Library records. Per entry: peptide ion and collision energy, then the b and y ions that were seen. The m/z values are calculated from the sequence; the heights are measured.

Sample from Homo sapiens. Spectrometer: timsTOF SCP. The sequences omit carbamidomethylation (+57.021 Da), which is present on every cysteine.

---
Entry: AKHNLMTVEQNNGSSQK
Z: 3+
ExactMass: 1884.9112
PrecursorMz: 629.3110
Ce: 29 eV
mz: [362.203,398.710,431.704,448.245,496.226,506.257,512.766,564.325,576.795,620.300,633.817,661.804,695.366,718.346,734.343,796.413,862.401,895.482,991.444,1024.524,1090.512]
intensity: [0.47,0.39,0.57,1.00,0.52,0.24,0.43,0.38,0.39,0.17,0.37,0.33,0.79,0.23,0.16,0.18,0.70,0.86,0.37,0.30,0.15]
annotation: ["y_3","b_7²⁺","y_8²⁺","b_8²⁺","y_9²⁺","y_5","b_9²⁺","b_5","b_10²⁺","y_6","b_11²⁺","y_12²⁺","b_6","y_13²⁺","y_7","b_7","y_8","b_8","y_9","b_9","y_10"]

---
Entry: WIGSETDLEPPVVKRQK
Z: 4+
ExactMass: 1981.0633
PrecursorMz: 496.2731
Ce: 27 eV
mz: [357.192,444.224,476.309,559.367,573.267,658.436,789.341,854.557]
intensity: [0.27,0.21,1.00,0.19,0.21,0.20,0.19,0.23]
annotation: ["b_3","b_4","y_8²⁺","y_4","b_5","y_5","b_7","y_7"]

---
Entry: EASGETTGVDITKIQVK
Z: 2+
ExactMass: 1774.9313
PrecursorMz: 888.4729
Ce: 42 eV
mz: [201.087,345.140,374.240,474.183,487.324,615.419,676.278,716.466,733.300,829.551,832.368,944.578,1100.667,1201.715,1302.763]
intensity: [0.84,0.55,0.85,1.00,0.48,0.66,0.74,0.49,0.10,0.26,0.75,0.30,0.43,0.20,0.36]
annotation: ["b_2","b_4","y_3","b_5","y_4","y_5","b_7","y_6","b_8","y_7","b_9","y_8","y_10","y_11","y_12"]

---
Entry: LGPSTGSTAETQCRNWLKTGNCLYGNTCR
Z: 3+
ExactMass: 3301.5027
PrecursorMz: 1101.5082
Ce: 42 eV
mz: [335.150,456.245,600.299,607.262,701.346,901.426,928.930,930.439,1002.474]
intensity: [0.46,0.65,0.51,0.54,0.55,0.11,0.52,1.00,0.90]
annotation: ["y_2","b_5","b_7","y_5","b_8","b_10","y_15²⁺","b_17²⁺","b_11"]